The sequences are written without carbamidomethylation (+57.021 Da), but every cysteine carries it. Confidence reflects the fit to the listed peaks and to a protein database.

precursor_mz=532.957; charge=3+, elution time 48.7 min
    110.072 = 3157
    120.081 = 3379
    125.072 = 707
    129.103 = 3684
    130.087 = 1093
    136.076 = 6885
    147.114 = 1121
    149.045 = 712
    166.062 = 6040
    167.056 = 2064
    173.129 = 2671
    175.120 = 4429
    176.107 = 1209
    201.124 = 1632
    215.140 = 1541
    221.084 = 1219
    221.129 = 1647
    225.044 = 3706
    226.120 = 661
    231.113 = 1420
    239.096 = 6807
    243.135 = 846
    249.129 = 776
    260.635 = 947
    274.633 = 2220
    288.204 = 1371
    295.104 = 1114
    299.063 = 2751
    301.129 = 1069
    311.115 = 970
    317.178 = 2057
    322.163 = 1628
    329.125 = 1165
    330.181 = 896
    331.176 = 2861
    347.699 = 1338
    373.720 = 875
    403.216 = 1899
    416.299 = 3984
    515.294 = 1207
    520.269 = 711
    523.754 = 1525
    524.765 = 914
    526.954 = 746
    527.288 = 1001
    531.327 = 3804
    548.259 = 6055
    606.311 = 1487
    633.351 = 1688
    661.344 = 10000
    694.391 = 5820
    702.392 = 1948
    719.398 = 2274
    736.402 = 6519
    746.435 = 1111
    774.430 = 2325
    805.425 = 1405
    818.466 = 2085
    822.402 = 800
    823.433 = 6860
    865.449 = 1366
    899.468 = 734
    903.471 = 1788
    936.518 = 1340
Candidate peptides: {"[+27.9949]-HRPELIEYDKLR": 0.85}
Explained intensity: 55%
Backbone bonds with an ion: 10 of 11
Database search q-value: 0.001
Observed mass: 1595.849 Da
Order taken from the database: P3-E4
Assigned peaks: 110.072 (Imm-H); 136.076 (Imm-Y); 166.062 (b1); 175.120 (y1); 215.140 (internal EL-CO); 243.135 (internal EL); 274.633 (b4++); 288.204 (y2); 322.163 (b2); 331.176 (b5++); 347.699 (y5++); 403.216 (y6-H2O++); 416.299 (y3); 524.765 (b8-H2O++); 526.954 (p-H2O+++); 527.288 (p-H2O+++ isotope); 531.327 (y4); 548.259 (b4); 633.351 (a5); 661.344 (b5); 694.391 (y5); 746.435 (a6); 774.430 (b6); 805.425 (y6-H2O); 823.433 (y6); 903.471 (b7); 936.518 (y7)

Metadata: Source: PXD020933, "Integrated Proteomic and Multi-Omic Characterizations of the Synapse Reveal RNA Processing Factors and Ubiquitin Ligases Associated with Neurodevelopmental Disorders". Species listed for the study: Homo sapiens and Mus musculus. Recorded for this sample: material: cortex; genotype: wild type; treatment: immunoprecipitation with anti-CUL3; time: adult; extract: immunoprecipitate. Protein cleavage by trypsin. Recorded with HCD fragmentation (instrument: Q Exactive).